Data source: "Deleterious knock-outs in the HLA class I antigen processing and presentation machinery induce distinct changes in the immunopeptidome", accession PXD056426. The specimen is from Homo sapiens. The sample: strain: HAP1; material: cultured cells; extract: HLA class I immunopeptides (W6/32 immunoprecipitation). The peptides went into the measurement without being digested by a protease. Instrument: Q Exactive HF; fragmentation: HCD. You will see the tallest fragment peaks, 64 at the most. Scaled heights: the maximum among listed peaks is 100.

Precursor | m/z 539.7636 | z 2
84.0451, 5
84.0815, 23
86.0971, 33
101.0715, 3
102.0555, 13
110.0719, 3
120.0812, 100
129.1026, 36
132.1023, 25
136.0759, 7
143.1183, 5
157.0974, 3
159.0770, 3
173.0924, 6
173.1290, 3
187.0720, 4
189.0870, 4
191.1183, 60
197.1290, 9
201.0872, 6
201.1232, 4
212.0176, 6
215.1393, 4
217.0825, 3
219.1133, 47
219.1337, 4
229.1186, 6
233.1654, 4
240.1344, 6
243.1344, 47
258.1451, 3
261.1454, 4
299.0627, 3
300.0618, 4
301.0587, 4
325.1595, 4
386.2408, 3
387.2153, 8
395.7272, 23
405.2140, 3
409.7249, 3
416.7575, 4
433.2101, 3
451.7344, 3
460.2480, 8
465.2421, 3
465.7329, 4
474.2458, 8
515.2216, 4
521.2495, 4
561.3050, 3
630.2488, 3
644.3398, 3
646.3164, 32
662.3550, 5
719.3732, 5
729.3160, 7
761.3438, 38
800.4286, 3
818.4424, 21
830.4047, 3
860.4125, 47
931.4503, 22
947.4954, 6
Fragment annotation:
132.1023 y1 +L
646.3164 y5
761.3438 y6 +D
860.4125 y7 +V
931.4503 y8 +A
219.1133 b2 +FA
433.2101 b4 +VD
229.1186 y2-H2O
191.1183 a2
405.2140 a4
515.2216 int. DNRE
84.0451 immonium E-H2O
86.0971 immonium L/I
102.0555 immonium E
120.0812 immonium F
Candidate sequences:
#1 FAVDNREDL	99%
Modifications: none
Chemical formula: C46H71N13O17
Monoisotopic mass: 1077.5091 Da
Share of listed intensity explained: 56%
Protein match: Rhotekin-2 (RTKN2, Q8IZC4)
Taxon: Homo sapiens
Order taken from the database: N5-D8
Probable co-eluting peptide: KEKFEGVEL [z=2] - b2 258.1451, y2 261.1454, b3 386.2408, b5 662.3550, b6 719.3732, b7 818.4424